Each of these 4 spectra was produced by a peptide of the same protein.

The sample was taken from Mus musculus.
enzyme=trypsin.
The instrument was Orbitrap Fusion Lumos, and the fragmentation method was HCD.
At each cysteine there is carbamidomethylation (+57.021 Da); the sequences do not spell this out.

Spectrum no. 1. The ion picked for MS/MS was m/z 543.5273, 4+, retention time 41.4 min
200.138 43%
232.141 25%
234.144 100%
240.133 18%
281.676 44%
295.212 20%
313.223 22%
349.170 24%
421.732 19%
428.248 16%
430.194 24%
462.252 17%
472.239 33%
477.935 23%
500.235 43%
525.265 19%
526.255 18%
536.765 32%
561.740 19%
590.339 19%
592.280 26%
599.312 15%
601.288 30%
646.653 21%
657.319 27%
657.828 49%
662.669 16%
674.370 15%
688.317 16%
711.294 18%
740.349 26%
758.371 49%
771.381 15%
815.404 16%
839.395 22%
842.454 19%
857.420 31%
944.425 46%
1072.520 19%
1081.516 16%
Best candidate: ANDKLDTVLEKSEEHIDSK
Conf.: 99%
Lower-ranked matches: none in contention
Annotated peaks: y2 = 234.144, y3 = 349.170, y4 = 462.252, DKLD internal = 472.239, b5-NH3 = 525.265, y9 2+ = 536.765, y10-H2O 2+ = 592.280, y5 = 599.312, y10 2+ = 601.288, b17 3+ = 646.653, b6 = 657.319, y11 2+ = 657.828, y17 3+ = 662.669, b7-H2O = 740.349, b7 = 758.371, y14 2+ = 815.404, y7-H2O = 839.395, b8 = 857.420, y8 = 944.425, y9 = 1072.520

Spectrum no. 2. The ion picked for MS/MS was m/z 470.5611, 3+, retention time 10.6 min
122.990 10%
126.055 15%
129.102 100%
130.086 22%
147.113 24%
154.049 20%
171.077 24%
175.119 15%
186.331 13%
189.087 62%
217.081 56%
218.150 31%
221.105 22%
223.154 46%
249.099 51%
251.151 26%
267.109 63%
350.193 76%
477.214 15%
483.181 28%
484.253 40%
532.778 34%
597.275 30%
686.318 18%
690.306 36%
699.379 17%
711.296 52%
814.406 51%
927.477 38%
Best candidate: SEEHIDSKEHAK
Conf.: 99%
Lower-ranked matches: none in contention
Annotated peaks: y1-H2O = 129.102, y1-NH3 = 130.086, y1 = 147.113, a2 = 189.087, b2 = 217.081, y2 = 218.150, HI-CO internal = 223.154, EH-H2O internal = 249.099, HI internal = 251.151, EH internal = 267.109, y6 2+ = 350.193, b4 = 483.181, y4 = 484.253, y9 2+ = 532.778, y6 = 699.379, b6 = 711.296, y7 = 814.406

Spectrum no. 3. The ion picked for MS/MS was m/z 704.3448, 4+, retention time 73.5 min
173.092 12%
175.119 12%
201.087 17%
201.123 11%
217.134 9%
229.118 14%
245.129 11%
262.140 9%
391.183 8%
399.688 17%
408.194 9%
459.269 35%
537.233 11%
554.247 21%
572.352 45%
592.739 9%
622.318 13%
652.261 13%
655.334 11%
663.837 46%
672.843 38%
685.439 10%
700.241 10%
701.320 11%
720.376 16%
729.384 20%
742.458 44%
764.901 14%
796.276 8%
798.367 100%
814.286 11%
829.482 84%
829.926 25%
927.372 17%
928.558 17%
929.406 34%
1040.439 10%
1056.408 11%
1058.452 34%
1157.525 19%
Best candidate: TADKNKLEGAGSATIAEVEMPFYEDK
Conf.: 99%
Lower-ranked matches: none in contention
Annotated peaks: b2 = 173.092, AE internal = 201.087, EV-CO internal = 201.123, PF-CO internal = 217.134, EV internal = 229.118, PF internal = 245.129, y2 = 262.140, y3 = 391.183, y6 2+ = 399.688, PFY internal = 408.194, PFYE internal = 537.233, y4 = 554.247, b13 2+ = 622.318, PFYED internal = 652.261, b14-H2O 2+ = 663.837, b14 2+ = 672.843, y5 = 701.320, b15-H2O 2+ = 720.376, b15 2+ = 729.384, b16 2+ = 764.901, y6 = 798.367, y7 = 929.406, y8-H2O = 1040.439, y8 = 1058.452, y9 = 1157.525

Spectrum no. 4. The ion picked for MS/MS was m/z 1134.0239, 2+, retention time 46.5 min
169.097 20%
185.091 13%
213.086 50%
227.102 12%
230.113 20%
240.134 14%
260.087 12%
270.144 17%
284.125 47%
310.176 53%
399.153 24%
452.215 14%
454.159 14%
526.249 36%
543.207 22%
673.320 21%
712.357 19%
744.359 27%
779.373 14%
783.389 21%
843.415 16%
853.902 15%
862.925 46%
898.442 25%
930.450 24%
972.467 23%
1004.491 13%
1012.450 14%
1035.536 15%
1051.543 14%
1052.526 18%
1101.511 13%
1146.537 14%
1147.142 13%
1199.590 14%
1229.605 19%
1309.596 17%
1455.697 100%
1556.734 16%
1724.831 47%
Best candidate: DGSPDAPATPEKEEVAFSEYK
Conf.: 99%
Lower-ranked matches: none in contention
Annotated peaks: AP internal = 169.097, SP internal = 185.091, PD internal = 213.086, PE internal = 227.102, APA internal = 240.134, b3 = 260.087, PAT internal = 270.144, PDA internal = 284.125, y2 = 310.176, PDAPA internal = 452.215, b5-H2O = 454.159, y4 = 526.249, b6 = 543.207, y5 = 673.320, y6 = 744.359, y7 = 843.415, y15 2+ = 862.925, y16 2+ = 898.442, y8 = 972.467, y18 2+ = 1004.491, y9 = 1101.511, y10 = 1229.605, y12 = 1455.697, y13 = 1556.734, y15 = 1724.831

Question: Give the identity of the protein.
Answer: Microtubule-associated protein 2 (Map2, P20357).